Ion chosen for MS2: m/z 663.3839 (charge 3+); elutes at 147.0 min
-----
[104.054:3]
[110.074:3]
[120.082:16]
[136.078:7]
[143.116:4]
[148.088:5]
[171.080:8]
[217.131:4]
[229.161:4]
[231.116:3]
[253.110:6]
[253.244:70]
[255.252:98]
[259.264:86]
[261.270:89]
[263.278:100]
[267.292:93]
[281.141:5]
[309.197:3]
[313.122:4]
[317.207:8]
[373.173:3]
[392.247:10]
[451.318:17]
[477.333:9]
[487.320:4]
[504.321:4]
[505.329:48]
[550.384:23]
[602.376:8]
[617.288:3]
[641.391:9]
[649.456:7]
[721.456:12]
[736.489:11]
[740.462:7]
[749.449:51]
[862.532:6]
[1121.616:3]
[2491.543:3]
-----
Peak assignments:
ion	m/z
y1 +K(+304.21)	451.32
y2 +V	550.38
y3 +V	649.46
y4 +S	736.49
b1 +(+304.21)-S	392.25
b2 +I	505.33
b3 +P	602.38
b4 +F	749.45
b5 +L	862.53
b8 +GSD	1121.62
b2-H2O	487.32
a2	477.33
a4	721.46
internal-LGSD	373.17
internal-PFLGSD	617.29
immonium M	104.05
immonium F	120.08
Best candidate: (+304.21)-SIPFLGSDMSVVK(+304.21) [99%]
Elemental formula: C78[13C]14H152N16[15N]4O25S
Error: -0.5 ppm
Share of listed intensity explained: 27%
Bond coverage: 10 of 12
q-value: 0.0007
Observed mass: 1987.130 Da
Termini: one end was not made by the enzyme
Order not fixed by the main ion series: G6-D8

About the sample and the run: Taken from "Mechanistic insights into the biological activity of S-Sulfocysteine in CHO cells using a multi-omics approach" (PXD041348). The specimen is from Cricetulus griseus. Cell pellets lysed in RIPA, reduced/alkylated, on-bead trypsin digestion (KingFisher), TMTpro 16plex labeling, mixed, high-pH reversed-phase fractionation; nanoLC on Aurora C18 column with timsTOF Pro in DDA-PASEF positive mode. Sample conditions: run type: fraction series; strain: CHO-K1 GS; material: cells; extract: tryptic peptides, high pH reversed-phase fraction; fraction: fraction 4. Digest: trypsin. The experiment used timsTOF Pro as its mass spectrometer.